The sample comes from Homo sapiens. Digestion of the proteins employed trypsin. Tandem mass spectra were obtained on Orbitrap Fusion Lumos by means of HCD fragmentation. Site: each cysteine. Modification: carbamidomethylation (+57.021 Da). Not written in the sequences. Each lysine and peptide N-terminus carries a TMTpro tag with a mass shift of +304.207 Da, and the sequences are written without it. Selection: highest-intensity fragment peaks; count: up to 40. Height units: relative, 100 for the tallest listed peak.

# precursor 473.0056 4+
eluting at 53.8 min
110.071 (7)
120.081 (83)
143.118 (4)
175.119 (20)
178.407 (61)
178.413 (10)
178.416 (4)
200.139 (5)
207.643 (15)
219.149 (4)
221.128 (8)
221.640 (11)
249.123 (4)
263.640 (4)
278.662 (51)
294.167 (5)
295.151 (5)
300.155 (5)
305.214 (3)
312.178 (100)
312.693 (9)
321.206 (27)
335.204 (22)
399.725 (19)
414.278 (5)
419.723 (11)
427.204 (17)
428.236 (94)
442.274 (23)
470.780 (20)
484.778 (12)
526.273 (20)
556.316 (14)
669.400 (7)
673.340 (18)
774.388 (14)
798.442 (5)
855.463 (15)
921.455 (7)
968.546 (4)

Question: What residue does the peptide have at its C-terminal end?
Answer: That is arginine (R).

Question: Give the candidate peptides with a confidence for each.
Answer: HNIEGIFTFVDHR
Reliability: 99%

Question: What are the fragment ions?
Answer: 175.119: y1 | 312.178: y2 | 427.204: y3 | 526.273: y4 | 263.640: y4++ | 673.340: y5 | 774.388: y6 | 921.455: y7 | 442.274: b1 | 221.640: b1++ | 556.316: b2 | 278.662: b2++ | 669.400: b3 | 335.204: b3++ | 798.442: b4 | 399.725: b4++ | 855.463: b5 | 428.236: b5++ | 968.546: b6 | 484.778: b6++ | 294.167: y2-H2O | 295.151: y2-NH3 | 419.723: b5-NH3++ | 414.278: a1 | 221.128: internal FT-CO | 249.123: internal FT | 300.155: internal IEG | 110.071: Imm-H | 120.081: Imm-F | 305.214: cleaved tag